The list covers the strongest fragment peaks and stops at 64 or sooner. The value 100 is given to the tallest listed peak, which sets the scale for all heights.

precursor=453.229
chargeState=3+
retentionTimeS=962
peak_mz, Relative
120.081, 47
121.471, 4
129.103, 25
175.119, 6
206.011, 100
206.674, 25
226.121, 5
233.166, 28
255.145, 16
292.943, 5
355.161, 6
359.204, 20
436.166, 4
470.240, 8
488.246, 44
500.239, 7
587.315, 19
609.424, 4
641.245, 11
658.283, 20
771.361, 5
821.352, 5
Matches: {"KDENGNIVESPR": "90%"}
Molecular formula: C55H92N18O22
Intensity explained: 38%
Cleavages seen: 5 of 11
From protein: Vitamin B12-dependent ribonucleoside-diphosphate reductase (rnr, E7FHX6)
Protein positions: 130-141
Organism: Pyrococcus furiosus
Order not shown by the fragments: K1-N6, S10-P11
Assignments: y4 at 488.246; b6 at 658.283; y3 at 359.204; y5 at 587.315; y2-NH3 at 255.145; y4-H2O at 470.240; b9²⁺ at 500.239; y1 at 175.119; b3-H2O at 355.161; b2-H2O at 226.121; b7 at 771.361

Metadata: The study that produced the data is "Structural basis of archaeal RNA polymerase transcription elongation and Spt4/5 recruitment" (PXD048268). The sample was taken from Pyrococcus furiosus. The protein sample was treated with trypsin for digestion. The mass spectrometer was Q Exactive HF.